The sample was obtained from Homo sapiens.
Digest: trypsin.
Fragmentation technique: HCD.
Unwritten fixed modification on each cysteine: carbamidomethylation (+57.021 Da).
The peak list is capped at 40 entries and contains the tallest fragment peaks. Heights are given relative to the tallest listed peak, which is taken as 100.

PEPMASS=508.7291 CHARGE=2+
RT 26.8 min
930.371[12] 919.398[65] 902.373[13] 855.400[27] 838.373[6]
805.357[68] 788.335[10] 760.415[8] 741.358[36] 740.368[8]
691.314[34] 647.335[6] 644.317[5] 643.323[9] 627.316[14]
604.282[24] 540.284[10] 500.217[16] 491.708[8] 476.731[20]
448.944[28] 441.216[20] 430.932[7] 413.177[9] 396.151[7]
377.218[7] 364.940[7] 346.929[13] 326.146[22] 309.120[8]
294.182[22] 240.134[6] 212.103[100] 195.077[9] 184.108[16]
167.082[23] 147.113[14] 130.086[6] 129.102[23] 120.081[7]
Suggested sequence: PNNSYM(ox)FK
Reliability: secure
Mods: oxidation on M6
Formula: C45H65N11O14S
Precursor mass error: +0.3 ppm
Bonds covered: 7 of 7
Precursor neutral mass: 1015.444 Da
Explained peaks: y1 = 147.113 | y2 = 294.182 | y3 = 441.216 | y4 = 604.282 | y5 = 691.314 | y6 = 805.357 | y7 = 919.398 | b2 = 212.103 | b3 = 326.146 | b4 = 413.177 | y1-H2O = 129.102 | y1-NH3 = 130.086 | y3-CH4SO = 377.218 | y4-CH4SO = 540.284 | y5-CH4SO = 627.316 | y6-CH4SO = 741.358 | y6-NH3 = 788.335 | y7-CH4SO = 855.400 | y7-NH3 = 902.373 | b2-NH3 = 195.077 | b3-NH3 = 309.120 | b4-NH3 = 396.151 | a2 = 184.108 | precursor-CH4SO++ = 476.731 | precursor-NH3++ = 500.217 | immonium F = 120.081